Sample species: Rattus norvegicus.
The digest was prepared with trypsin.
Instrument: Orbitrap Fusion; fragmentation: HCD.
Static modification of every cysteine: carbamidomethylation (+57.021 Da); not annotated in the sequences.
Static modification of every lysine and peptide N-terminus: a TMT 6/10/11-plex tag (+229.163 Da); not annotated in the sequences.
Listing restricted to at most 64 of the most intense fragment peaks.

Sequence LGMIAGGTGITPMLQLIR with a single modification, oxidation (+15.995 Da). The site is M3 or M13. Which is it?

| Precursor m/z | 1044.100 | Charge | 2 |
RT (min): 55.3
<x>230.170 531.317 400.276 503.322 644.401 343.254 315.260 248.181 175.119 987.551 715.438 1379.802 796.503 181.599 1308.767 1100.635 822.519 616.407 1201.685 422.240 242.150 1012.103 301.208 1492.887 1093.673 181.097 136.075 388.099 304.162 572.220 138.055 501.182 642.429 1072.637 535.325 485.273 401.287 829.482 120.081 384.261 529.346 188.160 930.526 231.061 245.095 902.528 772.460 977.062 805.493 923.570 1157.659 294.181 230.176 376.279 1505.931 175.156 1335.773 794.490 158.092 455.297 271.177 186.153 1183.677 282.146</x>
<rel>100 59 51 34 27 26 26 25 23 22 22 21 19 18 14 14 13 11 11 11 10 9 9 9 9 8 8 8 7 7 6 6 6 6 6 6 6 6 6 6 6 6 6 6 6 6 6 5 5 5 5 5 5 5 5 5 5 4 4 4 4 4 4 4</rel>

M13 carries the modification: LGMIAGGTGITPM[+15.9949]LQLIR. b3 at 531.317, b4 at 644.401 and b9 at 987.551 will fit M13 but will not fit M3.

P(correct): 99%
Ion assignments: 230.170 is whole tag, 531.317 is b3, 400.276 is b2, 503.322 is a3, 644.401 is b4, 343.254 is b1, 315.260 is a1, 175.119 is y1, 987.551 is b9, 715.438 is b5, 1379.802 is y14-CH4SO, 1308.767 is y13-CH4SO, 1100.635 is b10, 822.519 is y7-CH4SO, 616.407 is a4, 1201.685 is b11, 242.150 is internal LQ, 1012.103 is parent-CH4SO^2, 1492.887 is y15-CH4SO, 1093.673 is y10-CH4SO, 642.429 is y5, 1072.637 is a10, 401.287 is y3, 829.482 is b7, 384.261 is y3-NH3, 529.346 is y4, 930.526 is b8, 245.095 is internal PM[+15.9949], 902.528 is a8, 772.460 is b6, 923.570 is y8-CH4SO, 158.092 is y1-NH3, 271.177 is y2-NH3, 1183.677 is b11-H2O